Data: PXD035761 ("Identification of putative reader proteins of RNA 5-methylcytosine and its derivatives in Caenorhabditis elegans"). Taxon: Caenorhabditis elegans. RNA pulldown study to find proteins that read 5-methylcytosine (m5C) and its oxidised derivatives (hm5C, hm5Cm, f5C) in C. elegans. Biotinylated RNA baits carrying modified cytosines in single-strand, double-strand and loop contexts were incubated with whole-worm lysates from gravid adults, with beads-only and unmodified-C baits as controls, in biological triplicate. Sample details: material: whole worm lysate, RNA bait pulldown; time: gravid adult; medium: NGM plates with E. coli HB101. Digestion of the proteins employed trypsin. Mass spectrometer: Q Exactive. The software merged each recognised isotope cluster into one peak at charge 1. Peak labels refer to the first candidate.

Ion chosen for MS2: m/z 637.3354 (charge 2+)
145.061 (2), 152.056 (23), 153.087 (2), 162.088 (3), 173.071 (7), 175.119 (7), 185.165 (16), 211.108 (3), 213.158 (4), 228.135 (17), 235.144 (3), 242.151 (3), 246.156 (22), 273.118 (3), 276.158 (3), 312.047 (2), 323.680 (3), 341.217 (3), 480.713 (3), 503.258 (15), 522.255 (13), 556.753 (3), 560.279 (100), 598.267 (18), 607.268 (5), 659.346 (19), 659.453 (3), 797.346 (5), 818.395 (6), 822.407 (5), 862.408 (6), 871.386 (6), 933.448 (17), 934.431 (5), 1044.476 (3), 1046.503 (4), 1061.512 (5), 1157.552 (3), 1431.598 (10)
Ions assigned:
933.448: y9
185.165: a2
522.255: y10-H2O(2+)
862.408: y8
1061.512: y10
213.158: b2
341.217: b3
1044.476: y10-NH3
276.158: y2
Best match: IVQAGSAELEEK, very likely, 90%
PTMs: none
Calculated mass: 1272.6561 Da
Matched intensity: 18%
Backbone bonds with an ion: 4 of 11
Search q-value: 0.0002
Protein: Midasin (CELE_F55F10.1, L8E6W9)
Residues: 44-55
Protein's organism: Caenorhabditis elegans